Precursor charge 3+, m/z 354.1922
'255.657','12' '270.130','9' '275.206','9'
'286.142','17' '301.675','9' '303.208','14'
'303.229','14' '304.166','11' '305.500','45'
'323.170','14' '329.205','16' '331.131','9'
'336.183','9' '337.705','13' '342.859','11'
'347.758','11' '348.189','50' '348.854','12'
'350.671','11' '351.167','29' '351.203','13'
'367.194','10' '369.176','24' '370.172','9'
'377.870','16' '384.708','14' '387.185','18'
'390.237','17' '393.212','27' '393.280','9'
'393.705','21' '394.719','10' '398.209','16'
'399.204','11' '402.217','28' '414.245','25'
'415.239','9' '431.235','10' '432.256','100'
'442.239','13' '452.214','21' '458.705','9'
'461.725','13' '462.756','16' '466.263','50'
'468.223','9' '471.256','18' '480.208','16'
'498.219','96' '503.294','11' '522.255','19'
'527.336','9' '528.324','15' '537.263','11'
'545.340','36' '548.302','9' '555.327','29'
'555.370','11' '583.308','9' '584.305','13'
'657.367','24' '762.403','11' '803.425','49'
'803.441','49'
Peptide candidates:
#1 KEEELEKR, probability 0.65
#2 EKEELEKR, probability 0.25
Precursor neutral mass: 1059.555 Da
Peaks accounted for under the best match:
348.19 p-H2O³⁺
369.18 b3-H2O
387.19 b3
393.21 y6-H2O²⁺
393.71 y6-NH3²⁺
402.22 y6²⁺
414.25 y3-H2O
432.26 y3
498.22 b4-H2O
545.34 y4
803.43 y6

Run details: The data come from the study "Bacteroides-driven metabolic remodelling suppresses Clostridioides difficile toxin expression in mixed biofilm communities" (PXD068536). Material from Phocaeicola dorei CL02T00C15 was analysed. Sample details: strain: CL02T00C15; medium: SAB+ broth. The proteins underwent trypsin digestion. Recorded on timsTOF Pro.